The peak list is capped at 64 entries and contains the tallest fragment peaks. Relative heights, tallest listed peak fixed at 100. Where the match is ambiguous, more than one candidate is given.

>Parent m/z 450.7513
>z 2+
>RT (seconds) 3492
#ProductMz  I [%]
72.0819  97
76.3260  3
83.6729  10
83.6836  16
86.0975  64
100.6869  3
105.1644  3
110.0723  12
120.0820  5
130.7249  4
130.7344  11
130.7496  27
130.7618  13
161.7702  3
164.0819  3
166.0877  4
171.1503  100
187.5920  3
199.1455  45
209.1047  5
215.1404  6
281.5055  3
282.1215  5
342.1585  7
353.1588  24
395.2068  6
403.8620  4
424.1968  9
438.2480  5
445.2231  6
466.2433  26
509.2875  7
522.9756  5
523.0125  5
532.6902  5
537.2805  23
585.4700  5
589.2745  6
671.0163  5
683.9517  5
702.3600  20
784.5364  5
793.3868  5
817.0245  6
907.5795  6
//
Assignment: VVIGSHAAF [very strong, 98%]
PTMs: none
Formula: C42H65N11O11
Monoisotopic mass: 899.4865 Da
Mass error: +1.7 ppm
Intensity explained: 62%
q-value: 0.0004
Measured neutral mass: 899.488 Da
Stretches of unproven order: G4-S5, H6-A8
Ions assigned: 171.1503 a2 | 72.0819 V immonium | 86.0975 L/I immonium | 199.1455 b2 | 353.1588 int(GSHA) | 702.3600 y7 | 110.0723 H immonium | 589.2745 y6 | 395.2068 int(IGSH) | 445.2231 y4 | 209.1047 int(HA) | 120.0820 F immonium | 282.1215 int(GSH) | 166.0877 y1

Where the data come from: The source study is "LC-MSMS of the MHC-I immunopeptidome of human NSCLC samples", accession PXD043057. Biological source: Homo sapiens. Conditions of this sample: material: lung tumor tissue; clinical group: non-small cell lung carcinoma; extract: MHC class I immunoprecipitation (W6/32), eluted peptides. Peptides analyzed as is, no protease digest. MS used: orbitrap.